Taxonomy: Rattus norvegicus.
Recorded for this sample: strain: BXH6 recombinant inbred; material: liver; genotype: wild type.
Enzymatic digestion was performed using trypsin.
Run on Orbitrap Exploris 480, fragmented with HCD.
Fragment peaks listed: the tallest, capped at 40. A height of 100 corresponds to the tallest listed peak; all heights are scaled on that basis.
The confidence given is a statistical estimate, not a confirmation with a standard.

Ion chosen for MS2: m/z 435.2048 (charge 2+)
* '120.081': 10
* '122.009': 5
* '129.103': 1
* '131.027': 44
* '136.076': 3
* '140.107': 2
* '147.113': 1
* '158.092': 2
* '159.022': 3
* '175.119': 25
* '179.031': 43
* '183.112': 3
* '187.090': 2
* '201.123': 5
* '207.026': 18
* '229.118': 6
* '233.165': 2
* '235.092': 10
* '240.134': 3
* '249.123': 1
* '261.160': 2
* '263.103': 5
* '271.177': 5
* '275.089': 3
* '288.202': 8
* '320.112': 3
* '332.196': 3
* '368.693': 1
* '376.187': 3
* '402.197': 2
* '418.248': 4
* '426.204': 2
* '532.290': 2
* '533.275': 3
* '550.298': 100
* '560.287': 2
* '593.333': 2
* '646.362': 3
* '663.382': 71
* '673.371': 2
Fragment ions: F immonium at 120.081, y1-NH3 at 158.092, y1 at 175.119, a2 at 179.031, internal LD-CO at 201.123, b2 at 207.026, internal LD at 229.118, internal FL-CO at 233.165, internal FL at 261.160, internal DF at 263.103, y2-NH3 at 271.177, y2 at 288.202, b3 at 320.112, y5++ at 332.196, internal LDF at 376.187, y3-NH3 at 418.248, y4-H2O at 532.290, y4-NH3 at 533.275, y4 at 550.298, y5-NH3 at 646.362, y5 at 663.382
Matches: {"GC[Methylthio]LDFLR": 0.80}
Observed mass: 868.395 Da